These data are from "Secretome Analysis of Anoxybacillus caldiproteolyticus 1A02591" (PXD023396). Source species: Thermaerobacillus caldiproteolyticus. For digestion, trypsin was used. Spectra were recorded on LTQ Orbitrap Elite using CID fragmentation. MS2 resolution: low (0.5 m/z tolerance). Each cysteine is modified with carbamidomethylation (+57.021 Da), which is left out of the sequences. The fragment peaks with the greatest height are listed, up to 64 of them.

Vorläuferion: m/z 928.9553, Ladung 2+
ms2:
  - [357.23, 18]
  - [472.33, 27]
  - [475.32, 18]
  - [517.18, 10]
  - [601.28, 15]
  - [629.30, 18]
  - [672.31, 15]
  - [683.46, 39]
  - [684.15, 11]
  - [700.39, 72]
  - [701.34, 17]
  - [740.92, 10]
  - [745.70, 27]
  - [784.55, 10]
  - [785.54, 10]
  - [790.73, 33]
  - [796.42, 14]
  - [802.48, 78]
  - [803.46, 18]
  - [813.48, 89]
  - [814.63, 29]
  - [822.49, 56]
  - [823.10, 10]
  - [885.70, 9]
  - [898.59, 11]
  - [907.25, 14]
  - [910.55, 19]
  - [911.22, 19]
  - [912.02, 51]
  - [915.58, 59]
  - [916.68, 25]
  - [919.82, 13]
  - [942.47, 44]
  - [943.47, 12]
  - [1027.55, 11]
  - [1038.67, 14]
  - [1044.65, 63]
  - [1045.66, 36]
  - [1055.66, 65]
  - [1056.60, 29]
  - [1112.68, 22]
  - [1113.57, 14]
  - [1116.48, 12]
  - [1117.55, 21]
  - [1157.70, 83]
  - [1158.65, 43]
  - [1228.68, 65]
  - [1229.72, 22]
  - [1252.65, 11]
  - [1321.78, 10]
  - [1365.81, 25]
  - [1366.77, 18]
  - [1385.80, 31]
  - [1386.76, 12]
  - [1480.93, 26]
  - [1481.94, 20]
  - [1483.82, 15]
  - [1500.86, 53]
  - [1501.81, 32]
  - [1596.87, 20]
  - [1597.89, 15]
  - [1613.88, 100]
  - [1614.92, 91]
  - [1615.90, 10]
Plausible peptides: {"NYVDHAIELGSADDIPK": "very high"}
PTMs: none
Chemical formula: C81H125N21O29
Calculated mass: 1855.8952 Da
Error: +0.5 ppm
Explained intensity: 84%
Backbone bonds with an ion: 12 of 16
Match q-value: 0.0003
Precursor neutral mass: 1855.896 Da
Peak identities: 357.23 = y3, 472.33 = y4, 475.32 = b4-NH3, 601.28 = a5, 629.30 = b5, 672.31 = a6, 683.46 = y13 2+ or b6-NH3, 700.39 = b6, 701.34 = b6 iso1, 740.92 = y14 2+, 790.73 = y15 2+, 796.42 = b7-NH3, 802.48 = y8, 803.46 = y8 iso1, 813.48 = b7, 814.63 = b7 iso1, 898.59 = y9-NH3, 915.58 = y9, 916.68 = y9 iso1, 942.47 = b8, 943.47 = b8 iso1, 1027.55 = y10-NH3, 1038.67 = b9-NH3, 1044.65 = y10, 1045.66 = y10 iso1, 1055.66 = b9, 1056.60 = b9 iso1, 1112.68 = b10, 1113.57 = b10 iso1, 1157.70 = y11, 1158.65 = y11 iso1, 1228.68 = y12, 1229.72 = y12 iso1, 1252.65 = b12-H2O, 1365.81 = y13, 1366.77 = y13 iso1, 1385.80 = b13, 1386.76 = b13 iso1, 1480.93 = y14, 1481.94 = y14 iso1, 1483.82 = b14-NH3, 1500.86 = b14, 1501.81 = b14 iso1, 1596.87 = b15-NH3, 1597.89 = b15-NH3 iso1, 1613.88 = b15, 1614.92 = b15 iso1